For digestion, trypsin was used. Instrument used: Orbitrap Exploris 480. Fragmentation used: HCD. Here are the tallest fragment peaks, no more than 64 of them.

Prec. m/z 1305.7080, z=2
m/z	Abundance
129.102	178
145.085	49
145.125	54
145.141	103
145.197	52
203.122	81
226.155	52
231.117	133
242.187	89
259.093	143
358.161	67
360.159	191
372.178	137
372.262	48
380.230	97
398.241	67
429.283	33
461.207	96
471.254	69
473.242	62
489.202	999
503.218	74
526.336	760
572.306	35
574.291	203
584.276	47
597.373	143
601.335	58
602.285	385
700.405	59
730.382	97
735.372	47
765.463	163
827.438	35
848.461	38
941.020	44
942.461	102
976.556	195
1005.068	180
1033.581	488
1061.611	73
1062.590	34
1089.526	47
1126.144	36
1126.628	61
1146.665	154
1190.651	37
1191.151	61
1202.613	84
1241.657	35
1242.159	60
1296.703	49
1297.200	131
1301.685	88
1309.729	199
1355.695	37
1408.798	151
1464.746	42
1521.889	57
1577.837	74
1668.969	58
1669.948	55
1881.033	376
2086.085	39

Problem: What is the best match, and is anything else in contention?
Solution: MVEEIKPDFIVYIGPNPAAPGPKK
Estimated probability: 0.99

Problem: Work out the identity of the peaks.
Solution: y1-H2O (129.102); a2 (203.122); KP internal (226.155); b2 (231.117); IK internal (242.187); EE internal (259.093); VEE internal (358.161); b3 (360.159); EEI internal (372.178); y3 (372.262); PGPK internal (380.230); y4 (429.283); a4 (461.207); PDFI internal (473.242); b4 (489.202); y5 (526.336); PDFIV internal (572.306); a5 (574.291); b5-H2O (584.276); y6 (597.373); b5 (602.285); b6 (730.382); PDFIVY internal (735.372); y8 (765.463); b7 (827.438); y18++ (941.020); b8 (942.461); y10 (976.556); y19++ (1005.068); y11 (1033.581); y20++ (1061.611); b9 (1089.526); y12 (1146.665); y22++ (1190.651); y22++ M+1 (1191.151); b10 (1202.613); parent-H2O++ (1296.703); parent-NH3++ (1297.200); b11 (1301.685); y13 (1309.729); y14 (1408.798); b12 (1464.746); y15 (1521.889); b13 (1577.837); y18 (1881.033)

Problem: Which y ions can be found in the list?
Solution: y3, y4, y5, y6, y8, y10, y11, y12, y13, y14, y15, y18, y19, y20 and y22.

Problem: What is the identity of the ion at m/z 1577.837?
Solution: m/z 1577.837, ion b13, the first 13 residues (MVEEIKPDFIVYI), charge 1+.

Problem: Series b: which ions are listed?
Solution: b2, b3, b4, b5, b6, b7, b8, b9, b10, b11, b12 and b13.

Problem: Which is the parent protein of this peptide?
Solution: F420-dependent methylenetetrahydromethanopterin dehydrogenase (mtd, Q6M099, Methanococcus maripaludis), residues 55 to 78.